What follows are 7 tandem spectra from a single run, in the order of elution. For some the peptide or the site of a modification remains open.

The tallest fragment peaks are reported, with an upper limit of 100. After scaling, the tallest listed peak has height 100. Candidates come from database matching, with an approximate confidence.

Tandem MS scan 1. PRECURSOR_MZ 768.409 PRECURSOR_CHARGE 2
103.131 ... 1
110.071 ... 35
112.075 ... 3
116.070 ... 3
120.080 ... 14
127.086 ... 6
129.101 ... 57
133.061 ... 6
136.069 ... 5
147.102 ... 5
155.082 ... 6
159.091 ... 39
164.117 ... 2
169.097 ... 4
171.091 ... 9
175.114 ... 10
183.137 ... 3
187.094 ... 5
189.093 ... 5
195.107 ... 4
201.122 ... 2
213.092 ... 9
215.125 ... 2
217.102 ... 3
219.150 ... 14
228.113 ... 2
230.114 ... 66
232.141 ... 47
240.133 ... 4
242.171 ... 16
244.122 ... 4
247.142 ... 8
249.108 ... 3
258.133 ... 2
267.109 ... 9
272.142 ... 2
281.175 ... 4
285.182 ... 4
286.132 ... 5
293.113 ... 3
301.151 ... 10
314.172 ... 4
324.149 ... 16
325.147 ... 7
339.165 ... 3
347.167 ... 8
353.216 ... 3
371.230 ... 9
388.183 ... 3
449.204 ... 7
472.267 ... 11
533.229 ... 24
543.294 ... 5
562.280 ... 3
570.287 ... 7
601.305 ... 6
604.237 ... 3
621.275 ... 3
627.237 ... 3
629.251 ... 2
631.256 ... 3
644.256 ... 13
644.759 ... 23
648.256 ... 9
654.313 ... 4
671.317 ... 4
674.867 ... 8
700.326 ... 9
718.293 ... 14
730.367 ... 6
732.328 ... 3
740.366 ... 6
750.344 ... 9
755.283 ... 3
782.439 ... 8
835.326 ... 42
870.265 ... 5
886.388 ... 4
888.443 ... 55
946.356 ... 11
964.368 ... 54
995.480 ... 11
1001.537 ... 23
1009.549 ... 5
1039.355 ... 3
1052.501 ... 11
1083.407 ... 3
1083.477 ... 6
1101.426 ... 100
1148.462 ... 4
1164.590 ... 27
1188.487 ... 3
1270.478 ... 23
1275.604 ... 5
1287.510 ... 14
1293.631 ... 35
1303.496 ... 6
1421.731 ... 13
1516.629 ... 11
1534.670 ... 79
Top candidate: LKEYIGTEEPTVR via the M+1 peak (75%); none of these (25%)
Ion assignments: [(353.216, "b3-H2O"), (371.230, "b3"), (730.367, "y6"), (888.443, "y8"), (1001.537, "y9"), (1164.590, "y10"), (1293.631, "y11"), (1421.731, "y12")]

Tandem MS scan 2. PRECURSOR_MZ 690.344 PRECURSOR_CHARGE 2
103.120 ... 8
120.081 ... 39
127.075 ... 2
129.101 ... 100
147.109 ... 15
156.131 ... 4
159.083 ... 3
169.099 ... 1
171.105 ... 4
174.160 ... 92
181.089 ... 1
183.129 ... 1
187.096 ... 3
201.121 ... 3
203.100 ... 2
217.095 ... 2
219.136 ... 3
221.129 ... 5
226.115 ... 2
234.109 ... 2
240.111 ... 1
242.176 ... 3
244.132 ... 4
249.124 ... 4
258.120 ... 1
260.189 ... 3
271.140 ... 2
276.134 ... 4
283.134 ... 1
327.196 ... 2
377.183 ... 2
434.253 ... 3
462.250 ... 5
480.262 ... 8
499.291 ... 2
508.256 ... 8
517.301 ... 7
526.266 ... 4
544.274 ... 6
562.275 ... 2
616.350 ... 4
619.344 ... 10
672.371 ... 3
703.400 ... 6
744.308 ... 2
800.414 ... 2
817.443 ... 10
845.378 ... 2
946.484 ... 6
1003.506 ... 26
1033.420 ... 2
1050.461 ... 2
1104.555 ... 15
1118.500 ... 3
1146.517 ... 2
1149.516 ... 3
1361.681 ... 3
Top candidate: GAFTGENSVEQIK (99%)
Theoretical neutral mass: 1378.6729 Da
Bond coverage: 6 of 12
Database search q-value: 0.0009
Termini: one end was not made by the enzyme
Order taken from the database: G1-F3, S8-V9, E10-K13
Ion assignments: [(120.081, "Imm-F"), (129.101, "y1-H2O"), (276.134, "b3"), (377.183, "b4"), (499.291, "y4-H2O"), (517.301, "y4"), (703.400, "y6"), (800.414, "y7-NH3"), (817.443, "y7"), (845.378, "b9-H2O"), (946.484, "y8"), (1003.506, "y9"), (1104.555, "y10")]

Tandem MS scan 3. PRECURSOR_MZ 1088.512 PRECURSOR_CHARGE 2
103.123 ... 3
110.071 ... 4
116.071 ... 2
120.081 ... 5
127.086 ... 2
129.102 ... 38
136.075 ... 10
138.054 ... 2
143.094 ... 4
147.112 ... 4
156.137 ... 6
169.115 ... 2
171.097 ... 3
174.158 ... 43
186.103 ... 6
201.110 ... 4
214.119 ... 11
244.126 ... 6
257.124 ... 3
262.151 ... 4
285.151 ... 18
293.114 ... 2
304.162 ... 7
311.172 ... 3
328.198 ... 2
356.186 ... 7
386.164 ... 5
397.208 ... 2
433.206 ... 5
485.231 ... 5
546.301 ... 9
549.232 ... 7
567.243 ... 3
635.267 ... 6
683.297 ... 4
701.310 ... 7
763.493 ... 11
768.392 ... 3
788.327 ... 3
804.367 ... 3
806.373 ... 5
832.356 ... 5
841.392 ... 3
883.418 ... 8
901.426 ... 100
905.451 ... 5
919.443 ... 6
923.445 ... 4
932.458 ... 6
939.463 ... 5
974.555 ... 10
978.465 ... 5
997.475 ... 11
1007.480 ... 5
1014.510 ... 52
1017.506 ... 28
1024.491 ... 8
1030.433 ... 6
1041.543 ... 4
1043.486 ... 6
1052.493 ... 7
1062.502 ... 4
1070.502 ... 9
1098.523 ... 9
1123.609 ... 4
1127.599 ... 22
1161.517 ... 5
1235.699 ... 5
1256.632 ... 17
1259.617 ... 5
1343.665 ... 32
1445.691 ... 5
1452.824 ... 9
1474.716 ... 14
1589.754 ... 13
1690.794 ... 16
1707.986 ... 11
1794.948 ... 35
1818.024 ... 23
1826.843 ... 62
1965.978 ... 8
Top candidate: VNAAETDMSEILPEEIEER via the M+1 peak (99%)
Theoretical neutral mass: 2174.0049 Da
Bond coverage: 14 of 18
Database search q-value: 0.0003
Order taken from the database: V1-N2, E14-I16, E18-R19
Ion assignments: [(214.119, "b2"), (257.124, "int. NAA"), (285.151, "b3"), (304.162, "y2"), (328.198, "a4"), (356.186, "b4"), (433.206, "y3"), (485.231, "b5"), (683.297, "b7-H2O"), (701.310, "b7"), (804.367, "y6"), (832.356, "b8"), (883.418, "y7-H2O"), (901.426, "y7"), (997.475, "y8-NH3"), (1014.510, "y8"), (1030.433, "b10-H2O"), (1127.599, "y9"), (1161.517, "b11"), (1256.632, "y10"), (1343.665, "y11"), (1474.716, "y12"), (1589.754, "y13"), (1690.794, "y14")]

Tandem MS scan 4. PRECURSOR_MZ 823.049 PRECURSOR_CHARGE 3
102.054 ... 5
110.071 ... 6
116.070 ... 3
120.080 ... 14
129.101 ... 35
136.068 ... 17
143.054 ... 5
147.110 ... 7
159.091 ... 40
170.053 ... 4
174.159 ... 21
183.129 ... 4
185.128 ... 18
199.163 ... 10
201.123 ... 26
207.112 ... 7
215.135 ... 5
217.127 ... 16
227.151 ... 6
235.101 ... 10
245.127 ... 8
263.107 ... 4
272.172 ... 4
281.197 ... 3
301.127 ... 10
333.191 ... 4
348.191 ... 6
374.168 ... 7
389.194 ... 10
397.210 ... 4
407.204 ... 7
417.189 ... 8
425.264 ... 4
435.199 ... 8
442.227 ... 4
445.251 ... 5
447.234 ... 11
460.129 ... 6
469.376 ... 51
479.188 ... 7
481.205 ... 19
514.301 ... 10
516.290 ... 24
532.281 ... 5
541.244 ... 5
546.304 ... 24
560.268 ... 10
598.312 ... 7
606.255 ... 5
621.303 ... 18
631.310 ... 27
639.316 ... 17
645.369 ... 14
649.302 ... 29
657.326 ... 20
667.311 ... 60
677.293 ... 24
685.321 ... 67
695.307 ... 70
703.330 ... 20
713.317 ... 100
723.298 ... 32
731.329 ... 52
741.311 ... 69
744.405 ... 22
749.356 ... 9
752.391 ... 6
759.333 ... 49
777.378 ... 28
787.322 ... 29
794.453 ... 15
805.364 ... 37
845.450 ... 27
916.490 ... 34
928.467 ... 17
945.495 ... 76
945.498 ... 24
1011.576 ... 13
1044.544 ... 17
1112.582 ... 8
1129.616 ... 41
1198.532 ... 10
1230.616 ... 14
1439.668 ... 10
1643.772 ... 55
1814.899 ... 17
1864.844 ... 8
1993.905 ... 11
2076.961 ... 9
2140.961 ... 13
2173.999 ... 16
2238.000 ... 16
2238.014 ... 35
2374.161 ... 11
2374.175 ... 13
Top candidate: DLPFEM[Oxidation]DDEKWQATLDAGVNR via the M+1 peak (95%)
Theoretical neutral mass: 2465.1169 Da
Bond coverage: 12 of 20
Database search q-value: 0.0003
Order taken from the database: D1-L2, M6-K10, G18-R21
Ion assignments: [(102.054, "Imm-E"), (120.080, "Imm-F"), (159.091, "Imm-W"), (201.123, "a2"), (445.251, "y4"), (516.290, "y5"), (631.310, "y6"), (685.321, "b6-CH4SO"), (744.405, "y7"), (845.450, "y8"), (916.490, "y9"), (1044.544, "y10"), (1230.616, "y11"), (1864.844, "y16"), (1993.905, "y17"), (2076.961, "y18-CH4SO"), (2140.961, "y18"), (2238.014, "y19")]

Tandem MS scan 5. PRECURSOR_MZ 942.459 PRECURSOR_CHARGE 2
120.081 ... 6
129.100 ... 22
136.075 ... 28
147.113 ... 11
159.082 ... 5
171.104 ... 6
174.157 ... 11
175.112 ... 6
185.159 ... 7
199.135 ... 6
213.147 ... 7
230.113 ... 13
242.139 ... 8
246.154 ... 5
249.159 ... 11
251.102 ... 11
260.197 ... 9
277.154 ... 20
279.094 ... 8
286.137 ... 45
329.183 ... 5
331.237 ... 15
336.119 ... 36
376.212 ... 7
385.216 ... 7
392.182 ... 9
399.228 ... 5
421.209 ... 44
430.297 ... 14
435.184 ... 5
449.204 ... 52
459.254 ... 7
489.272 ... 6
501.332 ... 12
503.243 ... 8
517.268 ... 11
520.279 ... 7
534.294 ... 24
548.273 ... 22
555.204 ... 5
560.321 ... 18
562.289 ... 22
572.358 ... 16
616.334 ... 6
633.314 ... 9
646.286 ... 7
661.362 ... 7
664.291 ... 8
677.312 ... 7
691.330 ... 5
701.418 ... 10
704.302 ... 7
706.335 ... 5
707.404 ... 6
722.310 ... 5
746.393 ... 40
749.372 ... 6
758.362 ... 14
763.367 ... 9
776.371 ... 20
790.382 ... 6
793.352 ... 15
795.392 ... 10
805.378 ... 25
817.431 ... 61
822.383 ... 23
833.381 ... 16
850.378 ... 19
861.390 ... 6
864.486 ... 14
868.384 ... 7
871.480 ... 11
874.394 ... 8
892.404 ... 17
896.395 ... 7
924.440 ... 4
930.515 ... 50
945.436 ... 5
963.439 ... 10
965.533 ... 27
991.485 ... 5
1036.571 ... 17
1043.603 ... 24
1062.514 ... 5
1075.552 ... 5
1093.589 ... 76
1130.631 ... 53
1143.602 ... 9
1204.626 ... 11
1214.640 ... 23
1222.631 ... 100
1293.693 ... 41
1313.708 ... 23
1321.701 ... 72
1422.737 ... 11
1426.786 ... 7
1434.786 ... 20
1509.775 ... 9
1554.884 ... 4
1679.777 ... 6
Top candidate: ASTDSEYSLLAWTNVAR (99%)
Theoretical neutral mass: 1882.9061 Da
Bond coverage: 10 of 16
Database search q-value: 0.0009
Termini: one end was not made by the enzyme
Order taken from the database: A1-D4, T13-V15, A16-R17
Ion assignments: [(136.075, "Imm-Y"), (246.154, "y2"), (560.321, "y5"), (746.393, "y6"), (817.431, "y7"), (930.515, "y8"), (1043.603, "y9"), (1130.631, "y10"), (1293.693, "y11"), (1422.737, "y12"), (1509.775, "y13")]

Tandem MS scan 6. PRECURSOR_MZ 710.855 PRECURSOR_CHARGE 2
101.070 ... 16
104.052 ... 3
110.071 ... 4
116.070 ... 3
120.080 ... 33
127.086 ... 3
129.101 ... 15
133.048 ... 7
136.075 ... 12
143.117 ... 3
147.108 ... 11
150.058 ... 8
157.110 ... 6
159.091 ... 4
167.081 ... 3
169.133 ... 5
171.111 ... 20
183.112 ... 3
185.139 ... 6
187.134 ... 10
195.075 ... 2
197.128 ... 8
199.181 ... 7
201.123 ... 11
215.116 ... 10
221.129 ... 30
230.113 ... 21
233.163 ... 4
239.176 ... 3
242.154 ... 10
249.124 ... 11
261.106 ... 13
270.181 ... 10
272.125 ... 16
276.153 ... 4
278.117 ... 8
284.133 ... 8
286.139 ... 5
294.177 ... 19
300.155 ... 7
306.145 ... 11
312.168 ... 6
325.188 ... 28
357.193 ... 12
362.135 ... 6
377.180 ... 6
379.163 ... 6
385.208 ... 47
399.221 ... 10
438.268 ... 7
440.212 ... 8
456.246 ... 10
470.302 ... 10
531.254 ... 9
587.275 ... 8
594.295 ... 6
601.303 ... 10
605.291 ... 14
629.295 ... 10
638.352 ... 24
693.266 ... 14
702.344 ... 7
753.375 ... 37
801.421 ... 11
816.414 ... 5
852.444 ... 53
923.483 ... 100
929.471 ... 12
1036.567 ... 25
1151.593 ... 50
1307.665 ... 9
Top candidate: TFGALDPVQITQM (90%)
Theoretical neutral mass: 1419.7068 Da
Bond coverage: 10 of 12
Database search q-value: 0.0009
Termini: one end was not made by the enzyme
Order taken from the database: T1-F2, L5-D6
Ion assignments: [(101.070, "Imm-Q"), (104.052, "Imm-M"), (120.080, "Imm-F"), (150.058, "y1"), (221.129, "a2"), (249.124, "b2"), (278.117, "y2"), (306.145, "b3"), (362.135, "y3-NH3"), (377.180, "b4"), (379.163, "y3"), (587.275, "b6-H2O"), (605.291, "b6"), (702.344, "b7"), (801.421, "b8"), (929.471, "b9")]

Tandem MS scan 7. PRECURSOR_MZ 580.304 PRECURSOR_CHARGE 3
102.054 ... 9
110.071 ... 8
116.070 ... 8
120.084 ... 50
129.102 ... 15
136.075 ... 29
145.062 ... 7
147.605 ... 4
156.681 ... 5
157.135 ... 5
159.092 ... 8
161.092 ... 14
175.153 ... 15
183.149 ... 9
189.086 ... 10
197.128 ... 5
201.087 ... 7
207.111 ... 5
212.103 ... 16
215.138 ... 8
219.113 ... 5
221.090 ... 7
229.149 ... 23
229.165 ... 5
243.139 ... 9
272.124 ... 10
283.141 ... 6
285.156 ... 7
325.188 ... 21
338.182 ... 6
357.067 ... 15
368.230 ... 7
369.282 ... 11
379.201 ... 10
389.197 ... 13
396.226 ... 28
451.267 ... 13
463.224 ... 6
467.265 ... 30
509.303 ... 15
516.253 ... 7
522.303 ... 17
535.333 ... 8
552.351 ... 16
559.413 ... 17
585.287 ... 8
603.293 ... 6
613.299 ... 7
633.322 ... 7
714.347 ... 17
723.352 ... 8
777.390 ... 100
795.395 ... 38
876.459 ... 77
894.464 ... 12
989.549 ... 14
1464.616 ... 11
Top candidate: no peptide assigned

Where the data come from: Protein digestion was performed with trypsin.